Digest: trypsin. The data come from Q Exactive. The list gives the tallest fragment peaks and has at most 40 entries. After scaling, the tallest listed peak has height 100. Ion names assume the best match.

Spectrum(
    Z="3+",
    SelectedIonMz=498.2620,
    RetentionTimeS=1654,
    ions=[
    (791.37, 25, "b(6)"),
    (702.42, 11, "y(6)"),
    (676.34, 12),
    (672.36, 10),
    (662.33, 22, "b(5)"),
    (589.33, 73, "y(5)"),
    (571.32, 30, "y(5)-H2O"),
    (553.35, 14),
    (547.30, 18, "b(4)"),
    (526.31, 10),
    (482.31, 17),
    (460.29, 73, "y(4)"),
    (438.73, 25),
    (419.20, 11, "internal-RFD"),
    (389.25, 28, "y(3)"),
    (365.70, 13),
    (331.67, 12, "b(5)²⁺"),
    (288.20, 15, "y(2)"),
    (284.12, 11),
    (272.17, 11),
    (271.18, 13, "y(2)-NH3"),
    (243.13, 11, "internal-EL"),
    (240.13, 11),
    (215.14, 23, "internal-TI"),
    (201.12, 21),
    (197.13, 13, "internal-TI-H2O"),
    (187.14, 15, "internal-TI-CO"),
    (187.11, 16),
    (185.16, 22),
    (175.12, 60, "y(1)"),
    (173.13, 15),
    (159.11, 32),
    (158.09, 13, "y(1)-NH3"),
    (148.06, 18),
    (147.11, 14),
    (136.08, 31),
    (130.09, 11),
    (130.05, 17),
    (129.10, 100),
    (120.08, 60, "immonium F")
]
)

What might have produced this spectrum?
DKRFDELEATIR
ID confidence: 99%

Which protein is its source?
Eukaryotic translation initiation factor 3 subunit C (NIP1, A0A177DWE1, Alternaria alternata), residues 83 to 94.

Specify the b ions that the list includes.
b4, b5 and b6.

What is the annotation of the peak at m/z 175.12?
The peak at m/z 175.12 is the ion y(1), which here means the last residue (R), charge 1+.